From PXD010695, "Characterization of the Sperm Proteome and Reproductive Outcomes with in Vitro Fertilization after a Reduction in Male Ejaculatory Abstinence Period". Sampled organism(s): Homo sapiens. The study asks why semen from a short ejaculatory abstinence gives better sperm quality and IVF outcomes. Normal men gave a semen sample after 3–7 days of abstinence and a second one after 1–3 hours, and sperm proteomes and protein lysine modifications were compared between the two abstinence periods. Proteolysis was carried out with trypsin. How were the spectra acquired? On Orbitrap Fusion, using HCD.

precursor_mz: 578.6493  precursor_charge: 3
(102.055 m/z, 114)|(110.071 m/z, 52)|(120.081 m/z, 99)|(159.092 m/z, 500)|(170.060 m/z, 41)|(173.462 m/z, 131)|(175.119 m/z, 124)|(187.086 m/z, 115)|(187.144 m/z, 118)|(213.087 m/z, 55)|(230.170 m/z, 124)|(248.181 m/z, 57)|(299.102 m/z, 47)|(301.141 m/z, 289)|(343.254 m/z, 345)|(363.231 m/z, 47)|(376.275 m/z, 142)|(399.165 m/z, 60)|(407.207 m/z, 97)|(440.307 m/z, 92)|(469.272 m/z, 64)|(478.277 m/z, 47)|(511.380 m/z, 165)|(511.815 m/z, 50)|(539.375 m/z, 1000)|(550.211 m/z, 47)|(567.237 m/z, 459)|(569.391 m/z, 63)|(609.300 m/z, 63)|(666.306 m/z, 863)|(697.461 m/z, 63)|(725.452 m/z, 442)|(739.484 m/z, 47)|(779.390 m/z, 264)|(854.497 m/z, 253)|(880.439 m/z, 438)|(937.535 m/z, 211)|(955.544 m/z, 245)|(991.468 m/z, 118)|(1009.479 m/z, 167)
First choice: [TMT6plex]-LPVWETIVC[Carbamidomethyl]TMR [0.99]
Modifications: a TMT 6/10/11-plex tag on the N-terminus and carbamidomethylation on C9
Matched intensity: 79%
Backbone bonds with an ion: 10 of 11
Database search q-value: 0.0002
Protein match: AH receptor-interacting protein (AIP, O00170)
Organism: Homo sapiens
Measured neutral mass: 1732.926 Da
Labelled peaks: Imm-E = 102.055, Imm-W = 159.092, y1 = 175.119, cleaved tag = 230.170, b1 = 343.254, y3 = 407.207, b2 = 440.307, a3 = 511.380, b3 = 539.375, y4-NH3 = 550.211, y4 = 567.237, y5 = 666.306, a4 = 697.461, b4 = 725.452, y6 = 779.390, b5 = 854.497, y7 = 880.439, b6-H2O = 937.535, b6 = 955.544, y8-H2O = 991.468, y8 = 1009.479